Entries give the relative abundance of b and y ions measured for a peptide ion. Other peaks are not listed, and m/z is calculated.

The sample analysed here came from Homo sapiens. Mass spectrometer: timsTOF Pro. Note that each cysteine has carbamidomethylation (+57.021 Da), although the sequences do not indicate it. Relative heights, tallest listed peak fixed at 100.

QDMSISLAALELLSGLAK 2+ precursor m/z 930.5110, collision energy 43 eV
331.234, 76 "y3"
375.133, 50 "b3"
462.165, 77 "b4"
475.287, 75 "y5"
575.249, 79 "b5"
588.372, 100 "y6"
662.281, 45 "b6"
701.456, 80 "y7"
775.365, 61 "b7"
830.498, 65 "y8"
846.403, 92 "b8"
917.440, 38 "b9"
943.582, 91 "y9"
1014.619, 72 "y10"
1030.524, 36 "b10"
1085.656, 76 "y11"
1198.741, 61 "y12"
1285.773, 61 "y13"
1385.734, 79 "b13"

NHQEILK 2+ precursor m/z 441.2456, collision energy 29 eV
380.168, 47 "b3"
502.324, 20 "y4"
509.210, 100 "b4"
622.294, 26 "b5"
630.382, 41 "y5"
735.378, 24 "b6"
767.441, 30 "y6"

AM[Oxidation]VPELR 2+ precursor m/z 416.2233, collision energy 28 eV
288.203, 64 "y2"
415.201, 47 "b4"
417.246, 100 "y3"
514.298, 73 "y4"
544.244, 45 "b5"
613.367, 74 "y5"

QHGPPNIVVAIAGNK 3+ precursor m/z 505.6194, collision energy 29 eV
318.177, 72 "y3"
323.146, 55 "b3"
389.214, 68 "y4"
420.199, 100 "b4"
422.227, 69 "b8 2+"
502.298, 63 "y5"
573.336, 64 "y6"
631.295, 50 "b6"
672.404, 97 "y7"
744.379, 66 "b7"
771.472, 85 "y8"
843.447, 57 "b8"
884.556, 39 "y9"

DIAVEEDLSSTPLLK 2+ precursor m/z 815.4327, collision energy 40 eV
260.197, 93 "y2"
300.155, 73 "b3"
399.224, 34 "b4"
470.334, 50 "y4"
528.266, 66 "b5"
571.381, 100 "y5"
657.309, 50 "b6"
658.413, 62 "y6"
745.445, 42 "y7"
858.529, 47 "y8"
972.452, 51 "b9"
973.556, 64 "y9"
1102.599, 9 "y10"
1160.532, 69 "b11"
1231.642, 60 "y11"
1257.584, 64 "b12"
1330.710, 74 "y12"
1370.669, 9 "b13"
1401.747, 42 "y13"

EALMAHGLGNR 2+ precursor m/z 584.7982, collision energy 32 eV
289.162, 69 "y2"
314.171, 77 "b3"
459.267, 66 "y4"
516.249, 34 "b5"
516.289, 59 "y5"
653.348, 73 "y6"
724.385, 35 "y7"
855.425, 100 "y8"
968.509, 16 "y9"
1039.547, 46 "y10"

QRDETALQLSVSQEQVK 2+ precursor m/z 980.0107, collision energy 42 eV
374.240, 100 "y3"
503.282, 79 "y4"
718.373, 54 "y6"
814.405, 74 "b7"
942.464, 50 "b8"
1142.580, 30 "b10"

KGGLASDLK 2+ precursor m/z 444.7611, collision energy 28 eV
243.145, 100 "b3"
260.197, 69 "y2"
375.224, 56 "y3"
462.256, 78 "y4"
533.293, 81 "y5"
629.325, 29 "b7"
646.377, 56 "y6"
703.398, 50 "y7"
742.409, 44 "b8"
760.420, 56 "y8"

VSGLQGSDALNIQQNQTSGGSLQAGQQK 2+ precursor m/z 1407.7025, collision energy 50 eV
531.289, 77 "y5"
659.347, 100 "y6"
744.352, 99 "b8"
1155.600, 27 "b12"
1161.586, 79 "y12"
1289.644, 67 "y13"

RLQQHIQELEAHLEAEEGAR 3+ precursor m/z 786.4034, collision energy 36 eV
303.178, 29 "y3"
388.730, 60 "b6 2+"
432.220, 39 "y4"
452.759, 50 "b7 2+"
506.246, 53 "y9 2+"
517.281, 38 "b8 2+"
526.310, 49 "b4"
541.765, 47 "y10 2+"
561.263, 81 "y5"
573.823, 60 "b9 2+"
632.300, 17 "y6"
638.344, 39 "b10 2+"
663.369, 33 "b5"
673.862, 65 "b11 2+"
727.350, 56 "y13 2+"
742.392, 81 "b12 2+"
761.342, 69 "y7"
776.453, 41 "b6"
791.379, 23 "y14 2+"
798.934, 43 "b13 2+"
863.455, 48 "b14 2+"
874.427, 100 "y8"
898.974, 31 "b15 2+"
904.511, 42 "b7"
1011.485, 28 "y9"
1028.016, 42 "b17 2+"
1033.554, 30 "b8"
1056.527, 19 "b18 2+"
1082.522, 35 "y10"
1211.565, 32 "y11"
1275.680, 14 "b10"
1346.718, 4 "b11"
1581.750, 35 "y14"

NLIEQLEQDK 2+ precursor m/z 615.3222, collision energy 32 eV
228.134, 79 "b2"
390.198, 100 "y3"
519.241, 53 "y4"
632.325, 40 "y5"
711.404, 12 "b6"
760.384, 67 "y6"
889.426, 77 "y7"
1002.510, 53 "y8"

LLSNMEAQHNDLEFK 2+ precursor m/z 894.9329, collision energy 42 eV
294.181, 100 "y2"
423.224, 69 "y3"
428.250, 34 "b4"
536.308, 62 "y4"
559.291, 63 "b5"
651.335, 55 "y5"
759.371, 73 "b7"
765.378, 81 "y6"
902.437, 63 "y7"
1024.488, 79 "b9"
1101.532, 54 "y9"
1230.575, 66 "y10"
1562.690, 8 "y13"

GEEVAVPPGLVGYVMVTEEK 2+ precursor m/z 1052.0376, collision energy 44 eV
316.114, 90 "b3"
415.182, 64 "b4"
486.219, 82 "b5"
506.246, 62 "y4"
585.288, 100 "b6"
682.341, 64 "b7"
835.423, 84 "y7"
1055.508, 73 "y9"
1154.576, 62 "y10"
1518.787, 82 "y14"

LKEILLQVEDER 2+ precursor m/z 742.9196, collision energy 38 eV
242.186, 28 "b2"
304.162, 36 "y2"
371.229, 55 "b3"
419.188, 25 "y3"
484.313, 45 "b4"
548.231, 36 "y4"
597.397, 23 "b5"
647.299, 32 "y5"
710.481, 16 "b6"
775.358, 33 "y6"
838.540, 59 "b7"
888.442, 70 "y7"
937.608, 24 "b8"
1001.526, 100 "y8"
1066.651, 26 "b9"
1114.610, 52 "y9"
1181.678, 3 "b10"
1243.653, 33 "y10"
1371.748, 22 "y11"